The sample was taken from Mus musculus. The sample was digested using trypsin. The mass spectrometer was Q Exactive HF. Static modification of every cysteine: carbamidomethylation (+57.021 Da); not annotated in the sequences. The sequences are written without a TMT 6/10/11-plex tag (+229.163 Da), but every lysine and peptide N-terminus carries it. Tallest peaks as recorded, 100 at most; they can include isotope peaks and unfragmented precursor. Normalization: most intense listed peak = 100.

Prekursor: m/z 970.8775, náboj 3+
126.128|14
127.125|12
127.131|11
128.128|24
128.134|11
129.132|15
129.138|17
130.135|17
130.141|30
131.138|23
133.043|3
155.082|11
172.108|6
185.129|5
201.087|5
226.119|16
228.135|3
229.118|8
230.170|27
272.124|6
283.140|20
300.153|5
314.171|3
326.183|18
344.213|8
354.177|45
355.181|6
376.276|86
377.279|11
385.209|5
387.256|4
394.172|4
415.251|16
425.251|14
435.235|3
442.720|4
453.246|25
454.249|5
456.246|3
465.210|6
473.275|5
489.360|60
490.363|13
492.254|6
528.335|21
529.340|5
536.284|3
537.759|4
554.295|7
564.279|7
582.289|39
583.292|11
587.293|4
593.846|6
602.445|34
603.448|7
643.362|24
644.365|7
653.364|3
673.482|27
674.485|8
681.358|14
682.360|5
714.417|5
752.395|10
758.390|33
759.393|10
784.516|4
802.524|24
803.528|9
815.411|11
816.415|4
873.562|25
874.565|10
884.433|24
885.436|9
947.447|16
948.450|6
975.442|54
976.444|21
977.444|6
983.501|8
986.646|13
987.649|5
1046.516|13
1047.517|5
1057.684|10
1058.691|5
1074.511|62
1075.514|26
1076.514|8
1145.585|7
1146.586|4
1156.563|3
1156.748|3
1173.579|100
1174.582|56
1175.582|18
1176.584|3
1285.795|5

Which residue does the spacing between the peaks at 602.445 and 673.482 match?
The difference is 71.037, which corresponds to alanine (A), residue mass 71.037.

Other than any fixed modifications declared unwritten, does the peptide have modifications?
No, none.

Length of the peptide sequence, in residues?
Number of residues: 25.

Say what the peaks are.
126.128 is reporter | 127.125 is reporter | 127.131 is reporter | 128.128 is reporter | 128.134 is reporter | 129.132 is reporter | 129.138 is reporter | 130.135 is reporter | 130.141 is reporter | 131.138 is reporter | 133.043 is imm C(cam) | 155.082 is int. PG | 185.129 is int. AI | 201.087 is int. AE | 226.119 is int. PGA | 228.135 is int. GAV | 229.118 is int. ID | 230.170 is tag ion | 272.124 is int. AEA | 283.140 is int. PGAG | 300.153 is int. AID | 314.171 is int. LAE | 344.213 is b1 | 354.177 is int. PGAGA | 355.181 is int. PGAGA 13C | 376.276 is y1 | 377.279 is y1 13C | 385.209 is int. ALAE | 387.256 is a2 | 415.251 is b2 | 453.246 is int. PGAGAV | 454.249 is int. PGAGAV 13C | 489.360 is y2 | 490.363 is y2 13C | 528.335 is b3 | 529.340 is b3 13C | 602.445 is y3 | 603.448 is y3 13C | 643.362 is b4 | 644.365 is b4 13C | 673.482 is y4 | 674.485 is y4 13C | 758.390 is b5 | 759.393 is b5 13C | 784.516 is y5-H2O | 802.524 is y5 | 803.528 is y5 13C | 815.411 is b6 | 816.415 is b6 13C | 873.562 is y6 | 874.565 is y6 13C | 947.447 is a7 | 948.450 is a7 13C | 975.442 is b7 | 976.444 is b7 13C | 977.444 is b7 13C2 | 986.646 is y7 | 987.649 is y7 13C | 1046.516 is a8 | 1047.517 is a8 13C | 1057.684 is y8 | 1058.691 is y8 13C | 1074.511 is b8 | 1075.514 is b8 13C | 1076.514 is b8 13C2 | 1145.585 is a9 | 1146.586 is a9 13C | 1156.748 is y9 | 1173.579 is b9 | 1174.582 is b9 13C | 1175.582 is b9 13C2 | 1176.584 is b9 13C3 | 1285.795 is y10

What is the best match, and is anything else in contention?
NAIDDGCVVPGAGAVEVALAEALIK
Match confidence: confident
Close rivals: none

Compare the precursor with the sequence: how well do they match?
The m/z calculates to 970.8719, so the error is +5.8 ppm.

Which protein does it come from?
T-complex protein 1 subunit zeta (Cct6a, P80317), residues 400 to 424.

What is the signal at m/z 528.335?
m/z 528.335 corresponds to b3, i.e. the first 3 residues (NAI), charge 1+.

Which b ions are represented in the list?
b1, b2, b3, b4, b5, b6, b7, b8 and b9.